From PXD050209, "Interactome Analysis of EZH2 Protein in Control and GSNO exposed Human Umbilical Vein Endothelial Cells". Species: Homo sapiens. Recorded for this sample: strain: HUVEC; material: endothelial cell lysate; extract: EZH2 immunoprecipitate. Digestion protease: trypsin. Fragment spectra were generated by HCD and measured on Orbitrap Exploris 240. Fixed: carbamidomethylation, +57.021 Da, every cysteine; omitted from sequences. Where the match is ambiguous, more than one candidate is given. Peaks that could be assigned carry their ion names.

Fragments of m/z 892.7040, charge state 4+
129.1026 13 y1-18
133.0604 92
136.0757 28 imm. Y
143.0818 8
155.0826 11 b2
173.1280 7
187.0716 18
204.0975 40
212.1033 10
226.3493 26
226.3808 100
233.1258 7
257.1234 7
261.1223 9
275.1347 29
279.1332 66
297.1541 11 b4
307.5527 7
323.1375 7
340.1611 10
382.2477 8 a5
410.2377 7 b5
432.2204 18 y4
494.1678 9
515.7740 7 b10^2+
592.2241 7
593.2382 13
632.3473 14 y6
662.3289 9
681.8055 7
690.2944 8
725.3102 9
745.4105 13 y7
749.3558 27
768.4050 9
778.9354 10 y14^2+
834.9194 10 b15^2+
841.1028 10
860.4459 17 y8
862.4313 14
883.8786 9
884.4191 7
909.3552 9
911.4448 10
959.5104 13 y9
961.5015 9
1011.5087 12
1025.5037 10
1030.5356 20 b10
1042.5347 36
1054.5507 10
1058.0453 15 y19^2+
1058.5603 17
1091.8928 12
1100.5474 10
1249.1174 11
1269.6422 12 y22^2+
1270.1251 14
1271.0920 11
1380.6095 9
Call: GPAAIQKNYSPYYNTIDDLKDQIVDLTVGNNK - 90%
Modified residues: none
Elemental formula: C158H247N41O53
Monoisotopic mass: 3566.7893 Da
Share of listed intensity explained: 23%
Bonds covered: 12 of 31
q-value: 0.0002
Protein match: Keratin, type I cytoskeletal 9 (KRT9, P35527)
Location: 193-224
Neutral mass: 3566.787 Da